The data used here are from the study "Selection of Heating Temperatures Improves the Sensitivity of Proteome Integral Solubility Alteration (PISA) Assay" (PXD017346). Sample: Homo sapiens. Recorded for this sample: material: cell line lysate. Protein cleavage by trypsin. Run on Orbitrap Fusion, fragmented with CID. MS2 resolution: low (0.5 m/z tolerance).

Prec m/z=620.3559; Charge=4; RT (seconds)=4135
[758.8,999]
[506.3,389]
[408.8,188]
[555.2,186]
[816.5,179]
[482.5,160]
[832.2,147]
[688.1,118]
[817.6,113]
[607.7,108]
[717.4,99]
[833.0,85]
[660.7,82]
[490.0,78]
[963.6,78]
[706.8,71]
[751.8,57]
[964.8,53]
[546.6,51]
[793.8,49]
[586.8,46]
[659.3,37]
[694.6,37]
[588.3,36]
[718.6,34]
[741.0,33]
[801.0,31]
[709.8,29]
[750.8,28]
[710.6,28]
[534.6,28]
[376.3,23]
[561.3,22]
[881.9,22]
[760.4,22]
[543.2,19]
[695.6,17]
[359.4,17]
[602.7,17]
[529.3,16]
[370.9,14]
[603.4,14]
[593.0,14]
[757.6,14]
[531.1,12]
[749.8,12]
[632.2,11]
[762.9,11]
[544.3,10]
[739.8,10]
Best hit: [TMT6plex]-GLGMEVFPVDLIYRPWK[TMT6plex] (confidence 99%)
Monoisotopic mass: 2477.3911 Da
Taxon: Homo sapiens
Residues the ladder does not order: G1-M4, D10-L11, Y13-R14, P15-W16
Labelled peaks:
y1 376.3
b7++ 482.5
y10+++ 506.3
y11+++ 555.2
b4 588.3
y3 659.3
y8++ 660.7
b11++ 694.6
y9++ 709.8
b5 717.4
b5 iso1 718.6
b12++ 750.8
y10++ 758.8
b6 816.5
b6 iso1 817.6
y11++ 832.2
b7 963.6
b7 iso1 964.8